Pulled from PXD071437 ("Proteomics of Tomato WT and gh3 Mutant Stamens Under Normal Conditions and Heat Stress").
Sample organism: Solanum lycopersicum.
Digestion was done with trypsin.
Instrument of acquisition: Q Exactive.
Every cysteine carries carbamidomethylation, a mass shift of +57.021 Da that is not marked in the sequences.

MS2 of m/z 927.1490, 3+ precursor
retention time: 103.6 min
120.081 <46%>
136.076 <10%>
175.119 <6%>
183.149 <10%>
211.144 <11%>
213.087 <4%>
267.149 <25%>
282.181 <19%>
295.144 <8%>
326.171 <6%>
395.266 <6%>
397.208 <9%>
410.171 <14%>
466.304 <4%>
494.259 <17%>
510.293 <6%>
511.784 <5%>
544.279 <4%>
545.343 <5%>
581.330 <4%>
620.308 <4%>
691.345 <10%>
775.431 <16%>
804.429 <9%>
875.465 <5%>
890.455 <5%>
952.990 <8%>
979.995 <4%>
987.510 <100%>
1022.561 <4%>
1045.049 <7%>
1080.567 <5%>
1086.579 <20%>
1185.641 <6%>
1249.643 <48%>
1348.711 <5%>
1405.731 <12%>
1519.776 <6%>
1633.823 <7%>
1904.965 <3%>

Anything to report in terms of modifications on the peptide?
Modifications to report: none.

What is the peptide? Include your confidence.
FFDPLALAGTLNNGVYVPDTEKLER - confident

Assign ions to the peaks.
  987.510 y8+
  1249.643 y10+
  120.081 immonium F
  267.149 a2+
  1086.579 y9+
  282.181 int(PLA)
  494.259 y8++
  775.431 y6+
  410.171 b3+
  1405.731 y12+
  211.144 int(PL)
  183.149 int(PL-CO)
  136.076 immonium Y
  691.345 b6+
  804.429 b7+
  397.208 int(DPLA)
  295.144 b2+
  952.990 y17++
  1633.823 y14+
  1045.049 y19++
  395.266 int(PLAL)
  1519.776 y13+
  326.171 int(DPL)
  175.119 y1+
  1185.641 y22++
  1348.711 y11+
  545.343 y4+
  1080.567 y20++
  875.465 b8+
  890.455 y7+
  620.308 b5+
  466.304 int(PLALA)
  979.995 y18-NH3++
  213.087 int(DP)
  1904.965 y17+

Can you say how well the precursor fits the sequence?
Using the theoretical m/z of 927.1482, one obtains an error of +0.8 ppm.

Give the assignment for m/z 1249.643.
The peak at m/z 1249.643 is the ion y10+, which here means the last 10 residues (YVPDTEKLER), charge 1+.